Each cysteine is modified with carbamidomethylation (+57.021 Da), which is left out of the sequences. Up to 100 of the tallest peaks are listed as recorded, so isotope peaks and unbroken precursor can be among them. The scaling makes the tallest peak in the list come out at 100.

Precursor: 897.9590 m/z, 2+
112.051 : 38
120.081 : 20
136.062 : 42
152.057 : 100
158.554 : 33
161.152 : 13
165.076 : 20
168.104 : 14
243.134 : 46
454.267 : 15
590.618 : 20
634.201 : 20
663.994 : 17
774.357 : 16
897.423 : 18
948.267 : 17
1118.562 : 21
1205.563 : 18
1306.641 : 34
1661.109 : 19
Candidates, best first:
* EIVFTSGATESDNLAIK, 60%
* something else, 40%
Fragment matches: imm F (120.08); b(2) (243.13); y(11) (1118.56); y(13) (1306.64)

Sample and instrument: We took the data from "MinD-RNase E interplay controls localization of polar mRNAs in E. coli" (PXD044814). The sample was sourced from Escherichia coli. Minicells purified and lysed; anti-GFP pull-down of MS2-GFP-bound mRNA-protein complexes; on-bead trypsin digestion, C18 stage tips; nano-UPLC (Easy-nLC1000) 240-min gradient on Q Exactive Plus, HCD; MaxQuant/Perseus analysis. The digesting enzyme was trypsin. The peptides were measured on Q Exactive Plus. Where isotope peaks gave a fragment's charge, it was converted to its singly charged m/z.